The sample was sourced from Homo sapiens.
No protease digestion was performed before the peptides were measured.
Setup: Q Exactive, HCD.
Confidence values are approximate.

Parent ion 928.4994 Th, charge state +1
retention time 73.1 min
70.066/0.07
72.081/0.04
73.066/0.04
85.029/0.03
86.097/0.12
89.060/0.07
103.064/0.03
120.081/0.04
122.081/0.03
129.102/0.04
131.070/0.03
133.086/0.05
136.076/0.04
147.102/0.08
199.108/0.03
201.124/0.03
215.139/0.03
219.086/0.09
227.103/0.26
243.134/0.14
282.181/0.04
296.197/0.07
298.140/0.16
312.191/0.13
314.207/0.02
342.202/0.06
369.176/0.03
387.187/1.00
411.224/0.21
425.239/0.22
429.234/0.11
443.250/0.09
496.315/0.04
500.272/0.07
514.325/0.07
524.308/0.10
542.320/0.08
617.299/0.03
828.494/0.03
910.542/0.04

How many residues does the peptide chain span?
It contains 9 residues.

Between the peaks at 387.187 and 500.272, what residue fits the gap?
The gap amounts to 113.085; the matching residue is leucine or isoleucine (L/I) at residue mass 113.084.

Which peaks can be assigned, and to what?
387.187,y4
500.272,y5
243.134,b2
342.202,b3
429.234,b4
542.320,b5
369.176,y4-H2O
411.224,b4-H2O
524.308,b5-H2O
215.139,a2
314.207,a3
514.325,a5
199.108,int. PE-CO
201.124,int. SL
227.103,int. PE
298.140,int. PEA
70.066,Imm-P
72.081,Imm-V
86.097,Imm-L/I

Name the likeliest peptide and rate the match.
IEVSLPEAA
Reliability: 0.99

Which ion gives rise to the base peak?
m/z 387.187 is due to y4, that is, the last 4 residues (PEAA), charge 1+.

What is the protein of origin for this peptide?
TRPM8 channel-associated factor 1 (TCAF1, Q9Y4C2), residues 557 to 565.

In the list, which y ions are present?
y4 and y5.

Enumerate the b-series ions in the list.
b2, b3, b4 and b5.